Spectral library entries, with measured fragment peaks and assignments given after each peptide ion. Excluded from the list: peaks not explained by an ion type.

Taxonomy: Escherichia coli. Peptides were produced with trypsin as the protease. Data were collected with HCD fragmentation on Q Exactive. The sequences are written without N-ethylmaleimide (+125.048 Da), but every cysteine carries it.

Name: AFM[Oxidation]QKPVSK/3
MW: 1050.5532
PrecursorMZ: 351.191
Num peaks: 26
101.072 4 imm(Q)
120.081 100 imm(F)
129.102 29 y1-H2O
130.087 11 y1-NH3
147.113 11 y1
169.133 6 int(PV-CO)
191.118 32 a2
197.129 3 int(PV)
216.134 7 y2-H2O
219.113 4 b2
234.145 26 y2
257.160 1 int(QK)
276.100 5 int(M[Oxidation]Q)
284.161 4 int(PVS)
295.111 4 int(FM[Oxidation])
325.224 1 int(KPV)
333.213 4 y3
412.255 3 y4-H2O
417.233 1 y7++
423.170 1 int(FM[Oxidation]Q)
430.266 23 y4
540.352 1 y5-H2O
558.365 5 y5
668.408 3 y6-H2O
669.393 4 y6-NH3
686.419 3 y6
How sure: 99%